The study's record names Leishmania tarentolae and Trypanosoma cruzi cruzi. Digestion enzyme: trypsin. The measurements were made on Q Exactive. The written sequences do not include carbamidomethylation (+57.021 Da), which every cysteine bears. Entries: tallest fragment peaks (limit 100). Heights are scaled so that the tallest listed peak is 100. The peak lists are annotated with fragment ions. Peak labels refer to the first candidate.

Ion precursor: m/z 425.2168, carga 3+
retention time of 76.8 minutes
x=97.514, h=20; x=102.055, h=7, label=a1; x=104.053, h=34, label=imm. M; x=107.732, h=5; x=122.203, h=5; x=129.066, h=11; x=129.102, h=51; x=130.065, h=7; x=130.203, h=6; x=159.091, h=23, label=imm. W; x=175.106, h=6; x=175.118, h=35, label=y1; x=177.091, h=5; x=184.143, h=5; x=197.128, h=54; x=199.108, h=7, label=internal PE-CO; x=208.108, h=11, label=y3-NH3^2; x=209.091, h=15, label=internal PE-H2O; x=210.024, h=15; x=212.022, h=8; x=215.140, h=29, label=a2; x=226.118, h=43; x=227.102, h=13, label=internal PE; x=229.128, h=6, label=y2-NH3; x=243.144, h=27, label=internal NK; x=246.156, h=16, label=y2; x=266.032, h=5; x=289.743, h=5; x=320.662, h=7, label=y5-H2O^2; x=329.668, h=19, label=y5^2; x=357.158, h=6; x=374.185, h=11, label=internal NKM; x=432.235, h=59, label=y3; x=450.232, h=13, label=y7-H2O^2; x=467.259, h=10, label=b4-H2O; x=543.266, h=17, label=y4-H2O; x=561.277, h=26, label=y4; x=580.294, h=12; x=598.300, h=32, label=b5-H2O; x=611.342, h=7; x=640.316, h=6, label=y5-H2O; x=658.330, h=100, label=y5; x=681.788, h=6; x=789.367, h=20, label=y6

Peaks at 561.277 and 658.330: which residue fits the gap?
They sit 97.053 apart, and that matches proline (P) (residue mass 97.053).

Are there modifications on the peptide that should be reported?
No, nothing to report.

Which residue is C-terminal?
Residue: arginine (R).

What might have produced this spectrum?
{"EINKMPEWAR": "confident, 99%"}

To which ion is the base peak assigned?
Peak m/z 658.330 -> y5: the last 5 residues (PEWAR), charge 1+.